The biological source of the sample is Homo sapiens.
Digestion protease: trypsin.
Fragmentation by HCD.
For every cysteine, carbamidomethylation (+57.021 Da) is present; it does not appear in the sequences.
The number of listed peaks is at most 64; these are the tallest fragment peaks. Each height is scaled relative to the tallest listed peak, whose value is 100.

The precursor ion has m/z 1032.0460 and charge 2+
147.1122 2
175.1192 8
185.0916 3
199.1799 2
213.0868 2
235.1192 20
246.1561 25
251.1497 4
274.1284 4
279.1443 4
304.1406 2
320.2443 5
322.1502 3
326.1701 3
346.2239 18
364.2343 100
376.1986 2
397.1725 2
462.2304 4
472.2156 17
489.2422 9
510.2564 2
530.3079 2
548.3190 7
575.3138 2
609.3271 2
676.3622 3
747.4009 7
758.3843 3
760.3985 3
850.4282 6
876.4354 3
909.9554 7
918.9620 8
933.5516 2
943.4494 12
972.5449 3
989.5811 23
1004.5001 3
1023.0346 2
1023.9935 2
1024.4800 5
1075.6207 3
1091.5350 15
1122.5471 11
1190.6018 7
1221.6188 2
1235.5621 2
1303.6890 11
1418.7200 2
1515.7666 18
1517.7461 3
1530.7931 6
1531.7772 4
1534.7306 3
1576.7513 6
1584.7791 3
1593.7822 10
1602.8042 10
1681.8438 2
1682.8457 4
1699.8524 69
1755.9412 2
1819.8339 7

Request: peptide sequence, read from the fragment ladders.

In neutral form, the 2+ precursor at m/z 1032.0460 has a mass of 2062.077 Da.

y series | from C-terminus | start H2O + H+ (19.018):
y1 175.1192: +156.1014 = R
y2 246.1561: +71.0369 = A
y4 462.2304: +216.0743 = maybe D + T, or E + S; order not shown
y5 575.3138: +113.0834 = L/I
y6 676.3622: +101.0484 = T
y7 747.4009: +71.0387 = A
y8 876.4354: +129.0345 = E
y9 1004.5001: +128.0647 = Q
y10 1091.5350: +87.0349 = S
y11 1190.6018: +99.0668 = V
y12 1303.6890: +113.0872 = L/I
y13 1418.7200: +115.0310 = D
y14 1515.7666: +97.0466 = P
y15 1602.8042: +87.0376 = S
y16 1699.8524: +97.0482 = P
Beyond the last y ion, up to the whole peptide (MH+): 363.23 = residues not identified by this step

b ions: N-terminus first, starting mass one proton (1.007):
b ion 364.2343: +363.2270 = residues not identified by this step
b ion 548.3190: +184.0847 = maybe P + S; order not shown
b ion 760.3985: +212.0795 = maybe D + P; order not shown
b ion 972.5449: +212.1464 = maybe L/I + V; order not shown

Combined: (363.2270 Da)PSPDLVSQEATL(216.0743 Da)AR. These steps give only the mass of each gap. Read L as L or I.

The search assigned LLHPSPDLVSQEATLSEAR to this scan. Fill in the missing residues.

363.2270 Da is LLH, whose residues add up to 363.227.
216.0743 Da is SE, whose residues add up to 216.075.
Calculated mass 2062.069 Da; observed 2062.077 Da.

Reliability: 99%
Fragment annotation:
175.1192 y1
246.1561 y2
462.2304 y4
575.3138 y5
676.3622 y6
747.4009 y7
876.4354 y8
1004.5001 y9
1091.5350 y10
1190.6018 y11
1303.6890 y12
1418.7200 y13
1515.7666 y14
758.3843 y14^2
1602.8042 y15
1699.8524 y16
850.4282 y16^2
918.9620 y17^2
364.2343 b3
548.3190 b5
760.3985 b7
972.5449 b9
1584.7791 y15-H2O
1681.8438 y16-H2O
909.9554 y17-H2O^2
346.2239 b3-H2O
530.3079 b5-H2O
199.1799 a2
1023.0346 p-H2O^2
185.0916 int PS
213.0868 int PD
235.1192 int HP
251.1497 int LH
304.1406 int HPS-H2O
322.1502 int HPS
326.1701 int PDL
397.1725 int PSPD
510.2564 int PSPDL
609.3271 int PSPDLV
1682.8457 y16-H2O iso1